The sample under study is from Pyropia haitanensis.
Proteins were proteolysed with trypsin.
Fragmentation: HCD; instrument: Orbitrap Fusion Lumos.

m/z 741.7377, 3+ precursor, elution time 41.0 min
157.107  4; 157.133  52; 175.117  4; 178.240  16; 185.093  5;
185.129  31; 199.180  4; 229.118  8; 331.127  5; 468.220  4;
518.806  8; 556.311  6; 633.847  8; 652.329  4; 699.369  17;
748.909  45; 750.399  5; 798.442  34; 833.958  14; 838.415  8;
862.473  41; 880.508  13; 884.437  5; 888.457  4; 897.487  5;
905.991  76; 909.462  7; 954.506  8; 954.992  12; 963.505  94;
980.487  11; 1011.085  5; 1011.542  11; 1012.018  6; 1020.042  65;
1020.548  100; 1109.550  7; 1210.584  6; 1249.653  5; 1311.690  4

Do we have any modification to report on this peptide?
No, nothing to report.

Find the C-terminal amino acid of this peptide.
R = arginine.

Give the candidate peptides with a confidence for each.
ALLDSGAVVMTERPVQPLNGR
Confidence: 99%

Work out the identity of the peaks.
ion	m/z
a2	157.133
y1	175.117
b2	185.129
LD internal	229.118
DSGA internal	331.127
y9^2+	518.806
y5	556.311
y11^2+	633.847
y12^2+	699.369
y13^2+	748.909
y14^2+	798.442
y15^2+	833.958
y16^2+	862.473
y8	880.508
y17-NH3^2+	897.487
y17^2+	905.991
y18-H2O^2+	954.506
y18-NH3^2+	954.992
y18^2+	963.505
y19-NH3^2+	1011.542
y19^2+	1020.042
y19^2+ isotope	1020.548
y11-NH3	1249.653

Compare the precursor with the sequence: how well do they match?
Calc. m/z 741.7353, error +3.2 ppm.

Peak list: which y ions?
y1, y5, y8, y9, y11, y12, y13, y14, y15, y16, y17, y18 and y19.

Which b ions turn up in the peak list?
b2.

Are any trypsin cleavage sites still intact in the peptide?
No missed cleavages.